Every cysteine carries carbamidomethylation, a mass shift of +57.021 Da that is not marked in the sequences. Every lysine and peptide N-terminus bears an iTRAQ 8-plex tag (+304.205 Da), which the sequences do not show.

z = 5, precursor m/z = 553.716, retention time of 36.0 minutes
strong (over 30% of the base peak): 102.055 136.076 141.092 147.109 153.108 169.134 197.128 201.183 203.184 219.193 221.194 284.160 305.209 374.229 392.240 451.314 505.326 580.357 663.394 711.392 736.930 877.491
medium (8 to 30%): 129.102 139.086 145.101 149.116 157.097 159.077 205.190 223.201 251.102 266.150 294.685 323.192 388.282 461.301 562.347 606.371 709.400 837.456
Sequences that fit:
1. SLTGVDYKPVSATGAEEK (firm)
Molecular formula: C101[13C]21H202N29[15N]3O39
Calculated monoisotopic mass: 2763.5423 Da
Share of listed intensity explained: 50%
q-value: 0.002
Protein match: Bifunctional glutamate/proline--tRNA ligase (EPRS1, A0A452FIH7)
Residues: 950-967
Species: Capra hircus
Order taken from the database: V5-D6, Y7-K8, P9-T13, G14-A15
Fragment assignments:
immonium E	102.055
immonium Y	136.076
int(PVS-H2O)	266.150
int(PVS)	284.160
whole tag	305.209
b1+	392.240
y1+	451.314
b2+	505.326
y2-H2O+	562.347
y2+	580.357
b3+	606.371
b4+	663.394
y3+	709.400
int(DYK)	711.392
b8++	736.930
y5+	837.456
b6+	877.491

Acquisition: This sample is of Capra hircus origin. Conditions of this sample: strain: Anhui white goat; material: ovary; itraq mix: prepubertal and pubertal ovaries. Enzyme used for proteolysis: trypsin. MS used: Q Exactive HF.